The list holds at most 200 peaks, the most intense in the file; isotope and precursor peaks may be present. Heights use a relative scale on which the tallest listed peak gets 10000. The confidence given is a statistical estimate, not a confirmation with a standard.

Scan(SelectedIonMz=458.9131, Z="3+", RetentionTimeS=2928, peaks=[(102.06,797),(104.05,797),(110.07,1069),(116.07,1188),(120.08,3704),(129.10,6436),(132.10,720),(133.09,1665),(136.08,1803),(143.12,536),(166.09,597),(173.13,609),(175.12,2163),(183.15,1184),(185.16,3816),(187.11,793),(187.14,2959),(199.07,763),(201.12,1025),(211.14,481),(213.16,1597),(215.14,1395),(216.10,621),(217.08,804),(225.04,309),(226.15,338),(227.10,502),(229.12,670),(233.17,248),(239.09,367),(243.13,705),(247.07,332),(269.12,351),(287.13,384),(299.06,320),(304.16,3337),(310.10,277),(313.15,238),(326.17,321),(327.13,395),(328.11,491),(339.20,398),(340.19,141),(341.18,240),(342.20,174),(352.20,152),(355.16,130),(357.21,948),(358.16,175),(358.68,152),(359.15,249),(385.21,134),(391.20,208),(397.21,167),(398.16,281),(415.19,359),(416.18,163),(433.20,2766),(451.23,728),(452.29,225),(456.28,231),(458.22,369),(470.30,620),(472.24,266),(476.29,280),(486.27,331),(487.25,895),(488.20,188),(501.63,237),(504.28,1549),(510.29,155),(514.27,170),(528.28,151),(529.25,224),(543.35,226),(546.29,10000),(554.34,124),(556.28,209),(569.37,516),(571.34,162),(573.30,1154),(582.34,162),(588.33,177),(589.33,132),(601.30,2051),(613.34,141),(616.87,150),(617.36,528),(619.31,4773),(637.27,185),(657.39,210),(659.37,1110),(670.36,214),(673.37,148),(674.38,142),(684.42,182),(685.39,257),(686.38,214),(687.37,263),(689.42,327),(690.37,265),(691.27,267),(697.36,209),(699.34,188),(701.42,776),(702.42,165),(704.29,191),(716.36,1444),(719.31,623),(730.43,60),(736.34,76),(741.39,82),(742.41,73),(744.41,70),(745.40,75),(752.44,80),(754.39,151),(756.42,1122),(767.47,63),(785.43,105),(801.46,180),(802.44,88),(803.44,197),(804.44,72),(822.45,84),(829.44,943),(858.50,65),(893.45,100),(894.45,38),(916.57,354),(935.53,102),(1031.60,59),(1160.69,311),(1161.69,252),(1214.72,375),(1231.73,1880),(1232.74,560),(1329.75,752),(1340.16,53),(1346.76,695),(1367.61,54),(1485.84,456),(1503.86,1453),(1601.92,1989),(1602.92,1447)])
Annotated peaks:
175.12,y1 +R
304.16,y2 +E
433.20,y3 +E
546.29,y4 +I
659.37,y5 +I
756.42,y6 +P
357.21,b3 +KDL
504.28,b4 +F
619.31,b5 +D
716.36,b6 +P
358.68,b6²⁺
829.44,b7 +I
287.13,y2-NH3
415.19,y3-H2O
416.18,y3-NH3
528.28,y4-H2O
227.10,b2-NH3
339.20,b3-H2O
486.27,b4-H2O
487.25,b4-NH3
601.30,b5-H2O
699.34,b6-NH3
476.29,a4
183.15,internal PI-CO
201.12,internal DL-CO
211.14,internal PI
215.14,internal IE-CO
229.12,internal DL
243.13,internal IE
326.17,internal DPI
102.06,imm E
120.08,imm F
Rank 1: KDLFDPIIEER
Probability: 99%
Mods: none | Elemental formula: C62H99N15O20 | Calculated mass: 1373.7191 Da | Error: -1.2 ppm | Backbone bonds with an ion: 8 of 10 | Protein's organism: Mus musculus | Observed mass: 1373.717 Da | Residues the ladder does not order: K1-L3

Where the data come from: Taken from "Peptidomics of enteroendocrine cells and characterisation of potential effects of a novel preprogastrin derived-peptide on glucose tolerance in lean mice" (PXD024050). The sample originates from Mus musculus. Digestion enzyme: none used. The peptides were measured on Q Exactive.